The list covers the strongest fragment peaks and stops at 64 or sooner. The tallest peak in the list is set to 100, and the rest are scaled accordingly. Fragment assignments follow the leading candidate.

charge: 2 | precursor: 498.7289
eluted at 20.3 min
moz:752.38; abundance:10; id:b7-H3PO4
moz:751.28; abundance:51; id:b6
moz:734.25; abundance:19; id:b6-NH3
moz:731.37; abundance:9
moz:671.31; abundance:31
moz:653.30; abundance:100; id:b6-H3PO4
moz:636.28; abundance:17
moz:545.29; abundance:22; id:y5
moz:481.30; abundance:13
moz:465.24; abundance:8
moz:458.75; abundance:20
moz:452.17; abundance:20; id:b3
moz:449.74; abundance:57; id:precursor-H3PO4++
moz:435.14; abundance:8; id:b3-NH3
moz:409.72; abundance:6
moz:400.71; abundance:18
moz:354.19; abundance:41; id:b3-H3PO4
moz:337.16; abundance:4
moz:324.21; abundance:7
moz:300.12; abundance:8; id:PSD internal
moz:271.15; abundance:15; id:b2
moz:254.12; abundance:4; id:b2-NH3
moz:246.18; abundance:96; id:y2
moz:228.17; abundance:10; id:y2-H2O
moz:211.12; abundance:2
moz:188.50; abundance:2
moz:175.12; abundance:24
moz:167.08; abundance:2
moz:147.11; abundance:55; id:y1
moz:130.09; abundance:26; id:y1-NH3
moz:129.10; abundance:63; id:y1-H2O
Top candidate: NRT[+79.9663]PSDVK
Chance of being right: 0.98
Modifications: phosphorylation on T3; Formula: C37H66N13O17P; Theoretical neutral mass: 995.4437 Da; Error: -0.5 ppm; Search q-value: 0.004; Precursor neutral mass: 995.443 Da

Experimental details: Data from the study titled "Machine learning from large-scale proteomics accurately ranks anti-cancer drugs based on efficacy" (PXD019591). organism=Homo sapiens. The protease here was trypsin. Instrument for these spectra: Q Exactive Plus.